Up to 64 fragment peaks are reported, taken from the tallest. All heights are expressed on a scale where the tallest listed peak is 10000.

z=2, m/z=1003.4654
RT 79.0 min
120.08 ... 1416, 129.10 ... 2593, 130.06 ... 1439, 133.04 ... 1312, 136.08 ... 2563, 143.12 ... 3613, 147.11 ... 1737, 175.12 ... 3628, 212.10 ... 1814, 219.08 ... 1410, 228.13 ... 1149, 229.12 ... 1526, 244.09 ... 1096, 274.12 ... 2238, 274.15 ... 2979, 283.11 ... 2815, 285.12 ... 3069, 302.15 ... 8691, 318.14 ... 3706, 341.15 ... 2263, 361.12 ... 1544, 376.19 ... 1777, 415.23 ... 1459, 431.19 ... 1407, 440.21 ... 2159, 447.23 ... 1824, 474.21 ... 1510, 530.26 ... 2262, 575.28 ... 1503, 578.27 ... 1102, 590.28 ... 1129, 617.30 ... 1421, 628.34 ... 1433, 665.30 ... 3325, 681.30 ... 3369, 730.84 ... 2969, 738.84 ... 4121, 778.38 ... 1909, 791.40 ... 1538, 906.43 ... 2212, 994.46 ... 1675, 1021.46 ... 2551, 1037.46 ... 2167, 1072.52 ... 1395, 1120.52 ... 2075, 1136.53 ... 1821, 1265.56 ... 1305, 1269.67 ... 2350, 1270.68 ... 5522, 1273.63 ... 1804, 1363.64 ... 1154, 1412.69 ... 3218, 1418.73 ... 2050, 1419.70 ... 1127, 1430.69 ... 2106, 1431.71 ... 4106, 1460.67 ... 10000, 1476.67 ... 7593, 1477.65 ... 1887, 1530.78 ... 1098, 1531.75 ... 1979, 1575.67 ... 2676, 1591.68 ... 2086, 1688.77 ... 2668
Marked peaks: 175.12 is y1 +R; 376.19 is y3 +NS; 447.23 is y4 +A; 578.27 is y5 +M; 665.30 is y6 +S; 778.38 is y7 +I; 1021.46 is y9 +NE; 1120.52 is y10 +V; 1363.64 is y12 +NE; 1476.67 is y13 +P[Oxidation]; 738.84 is y13²⁺; 1591.68 is y14 +D; 302.15 is b2 +VW[Oxidation]; 415.23 is b3 +L; 530.26 is b4 +D; 274.15 is a2; 994.46 is precursor-H2O²⁺; 431.19 is int W[Oxidation]LD
Sequences that fit:
1. VW[Oxidation]LDP[Oxidation]NEVNEISMANSR	moderate, 65%
2. VW[Oxidation]LDPNEVNEISM[Oxidation]ANSR	very low, 10%
3. none of these	very low, 25%
The doubt is over which residue is modified.

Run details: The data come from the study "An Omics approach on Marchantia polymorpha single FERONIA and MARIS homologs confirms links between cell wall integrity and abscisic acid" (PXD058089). The material is from Marchantia polymorpha. Sample details: run type: fraction series; material: thallus with rhizoids; pooled conditions: Tak-1, Tak-2, Mpfer-1, Mpmri-1; extract: strong cation exchange fractionation; fraction: SCX fraction 5. Peptides were produced with trypsin as the protease. Precursors were fragmented using HCD; instrument: Q Exactive Plus.